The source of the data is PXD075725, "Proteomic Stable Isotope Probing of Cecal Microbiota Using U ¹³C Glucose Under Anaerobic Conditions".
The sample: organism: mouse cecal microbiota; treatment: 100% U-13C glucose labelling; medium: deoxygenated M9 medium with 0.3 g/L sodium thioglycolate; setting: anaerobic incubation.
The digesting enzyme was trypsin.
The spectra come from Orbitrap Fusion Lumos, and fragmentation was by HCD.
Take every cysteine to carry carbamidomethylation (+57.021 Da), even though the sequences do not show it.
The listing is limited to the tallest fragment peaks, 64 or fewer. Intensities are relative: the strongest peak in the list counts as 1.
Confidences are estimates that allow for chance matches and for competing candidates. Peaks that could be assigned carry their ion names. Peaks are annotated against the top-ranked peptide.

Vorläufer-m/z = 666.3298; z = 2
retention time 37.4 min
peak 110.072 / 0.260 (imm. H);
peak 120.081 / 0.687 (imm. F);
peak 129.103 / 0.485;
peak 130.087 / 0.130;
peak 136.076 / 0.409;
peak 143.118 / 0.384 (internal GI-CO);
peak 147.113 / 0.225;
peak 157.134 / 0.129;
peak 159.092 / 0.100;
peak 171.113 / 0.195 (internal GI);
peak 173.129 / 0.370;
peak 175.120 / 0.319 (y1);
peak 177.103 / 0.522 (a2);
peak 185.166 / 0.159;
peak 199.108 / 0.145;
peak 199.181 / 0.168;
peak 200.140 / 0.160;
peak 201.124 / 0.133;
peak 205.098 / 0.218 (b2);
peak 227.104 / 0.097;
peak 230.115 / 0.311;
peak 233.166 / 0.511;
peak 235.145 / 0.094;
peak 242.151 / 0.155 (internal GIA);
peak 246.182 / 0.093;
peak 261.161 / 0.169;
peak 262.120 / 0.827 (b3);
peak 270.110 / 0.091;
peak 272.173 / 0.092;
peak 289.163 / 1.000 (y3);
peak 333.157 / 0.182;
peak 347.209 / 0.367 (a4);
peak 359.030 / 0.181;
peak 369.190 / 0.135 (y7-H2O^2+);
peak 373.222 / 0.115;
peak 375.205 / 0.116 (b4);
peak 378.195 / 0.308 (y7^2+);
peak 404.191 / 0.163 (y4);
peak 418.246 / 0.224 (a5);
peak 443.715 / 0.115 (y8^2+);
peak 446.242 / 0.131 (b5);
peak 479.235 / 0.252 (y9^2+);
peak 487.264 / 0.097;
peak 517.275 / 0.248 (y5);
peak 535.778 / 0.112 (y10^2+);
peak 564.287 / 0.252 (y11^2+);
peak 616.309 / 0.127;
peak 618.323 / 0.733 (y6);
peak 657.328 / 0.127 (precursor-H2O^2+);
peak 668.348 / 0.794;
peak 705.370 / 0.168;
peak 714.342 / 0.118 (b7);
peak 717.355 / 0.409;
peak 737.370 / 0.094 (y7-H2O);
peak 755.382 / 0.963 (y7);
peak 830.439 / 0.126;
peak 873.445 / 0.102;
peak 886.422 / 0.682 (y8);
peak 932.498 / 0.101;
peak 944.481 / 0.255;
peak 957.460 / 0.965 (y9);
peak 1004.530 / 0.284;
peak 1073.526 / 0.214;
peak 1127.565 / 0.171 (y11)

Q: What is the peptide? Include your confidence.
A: GFGIAMHTLDGGR
Confidence: firm, 99%

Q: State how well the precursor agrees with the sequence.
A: By calculation the m/z is 666.3299, which means an error of -0.1 ppm.

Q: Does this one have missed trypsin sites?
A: No, none.

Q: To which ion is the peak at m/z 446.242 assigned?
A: m/z 446.242, ion b5, the first 5 residues (GFGIA), charge 1+.

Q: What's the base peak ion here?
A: The peak at m/z 289.163 belongs to y3, i.e. the last 3 residues (GGR), charge 1+.